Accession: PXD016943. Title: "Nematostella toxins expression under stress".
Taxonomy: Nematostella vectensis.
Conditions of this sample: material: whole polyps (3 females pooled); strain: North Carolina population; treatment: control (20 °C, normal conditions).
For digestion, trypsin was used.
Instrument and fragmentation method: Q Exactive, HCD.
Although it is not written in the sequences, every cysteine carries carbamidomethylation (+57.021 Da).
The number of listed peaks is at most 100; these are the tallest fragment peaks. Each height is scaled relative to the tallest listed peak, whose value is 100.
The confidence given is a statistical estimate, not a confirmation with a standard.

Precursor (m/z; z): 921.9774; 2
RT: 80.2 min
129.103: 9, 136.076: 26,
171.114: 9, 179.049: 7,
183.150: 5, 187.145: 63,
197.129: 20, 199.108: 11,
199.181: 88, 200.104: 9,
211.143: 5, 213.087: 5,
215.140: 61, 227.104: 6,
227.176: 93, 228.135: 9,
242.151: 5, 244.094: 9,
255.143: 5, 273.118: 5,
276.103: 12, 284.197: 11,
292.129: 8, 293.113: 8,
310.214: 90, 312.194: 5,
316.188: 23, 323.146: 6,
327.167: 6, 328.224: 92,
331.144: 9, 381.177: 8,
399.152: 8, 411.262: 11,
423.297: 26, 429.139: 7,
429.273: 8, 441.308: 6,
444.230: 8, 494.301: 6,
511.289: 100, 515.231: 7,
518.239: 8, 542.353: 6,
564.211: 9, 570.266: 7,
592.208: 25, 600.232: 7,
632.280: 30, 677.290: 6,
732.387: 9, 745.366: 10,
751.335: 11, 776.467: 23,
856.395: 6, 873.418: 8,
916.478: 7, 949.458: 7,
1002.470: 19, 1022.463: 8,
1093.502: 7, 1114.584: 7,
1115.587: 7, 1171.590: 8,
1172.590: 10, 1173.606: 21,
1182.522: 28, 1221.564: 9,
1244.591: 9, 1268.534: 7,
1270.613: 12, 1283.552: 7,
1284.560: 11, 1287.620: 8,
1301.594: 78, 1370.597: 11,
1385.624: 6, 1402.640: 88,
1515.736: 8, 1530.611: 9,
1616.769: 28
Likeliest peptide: IITITGNQEQINHAQY - 99%
PTMs: none
Calculated monoisotopic mass: 1841.9272 Da
Precursor error: +7.1 ppm
Intensity explained: 64%
Protein: K Homology domain-containing protein (NEMVEDRAFT_v1g170326, A7SGC0)
Residues: 390-405
Species: Nematostella vectensis
Termini: one end was not made by the enzyme
Residues the ladder does not order: G6-Q8, A14-Y16
What each peak is: 136.076 immonium Y | 187.145 IT-CO internal | 197.129 IT-H2O internal | 199.181 a2 | 200.104 AQ internal | 215.140 IT internal | 227.176 b2 | 228.135 IN internal | 242.151 QI internal | 273.118 TGN internal | 292.129 y2-H2O | 293.113 y2-NH3 | 310.214 b3-H2O | 316.188 TIT internal | 323.146 NHA internal | 328.224 b3 | 381.177 y3 | 423.297 b4-H2O | 429.273 ITIT internal | 441.308 b4 | 518.239 y4 | 542.353 b5 | 632.280 y5 | 745.366 y6 | 856.395 y7-NH3 | 873.418 y7 | 1002.470 y8 | 1284.560 y11-NH3 | 1301.594 y11 | 1385.624 y12-NH3 | 1402.640 y12 | 1515.736 y13 | 1616.769 y14